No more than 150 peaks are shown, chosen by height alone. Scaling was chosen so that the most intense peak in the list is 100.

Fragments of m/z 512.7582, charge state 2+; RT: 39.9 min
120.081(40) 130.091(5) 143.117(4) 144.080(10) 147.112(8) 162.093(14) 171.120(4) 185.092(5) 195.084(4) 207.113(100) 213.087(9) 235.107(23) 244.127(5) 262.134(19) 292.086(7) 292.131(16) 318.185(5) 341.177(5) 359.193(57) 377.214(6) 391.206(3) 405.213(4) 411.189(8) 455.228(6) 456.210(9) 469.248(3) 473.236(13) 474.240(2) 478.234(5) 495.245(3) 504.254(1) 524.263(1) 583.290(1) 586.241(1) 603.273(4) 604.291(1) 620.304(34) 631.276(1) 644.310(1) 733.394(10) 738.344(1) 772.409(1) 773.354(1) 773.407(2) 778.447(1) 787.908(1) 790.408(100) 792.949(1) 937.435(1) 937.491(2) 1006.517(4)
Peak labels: 147.112 is y1+, 359.193 is y3+, 473.236 is y4+, 620.304 is y5+, 733.394 is y6+, 790.408 is y7+, 937.491 is y8+, 469.248 is y8++, 235.107 is b2+, 292.131 is b3+, 405.213 is b4+, 244.127 is y2-H2O+, 341.177 is y3-H2O+, 455.228 is y4-H2O+, 456.210 is y4-NH3+, 603.273 is y5-NH3+, 772.409 is y7-H2O+, 207.113 is a2+, 504.254 is parent-NH3++, 185.092 is internal PD-CO, 213.087 is internal PD, 120.081 is immonium F, 474.240 is y4+ M+1
Possible sequences:
#1 SFGLFNPDK: very high
Formula: C48H69N11O14
Calculated mass: 1023.5025 Da
Error: -0.7 ppm
Matched intensity: 80%
Bond coverage: 7 of 8
Order not shown by the fragments: P7-D8

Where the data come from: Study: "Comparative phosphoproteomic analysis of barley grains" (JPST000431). Sample conditions: organism: Hordeum vulgare; material: seed embryo; extract: phosphopeptide enrichment (HAMMOC). Protease for the digest: trypsin. Recorded on TripleTOF 5600.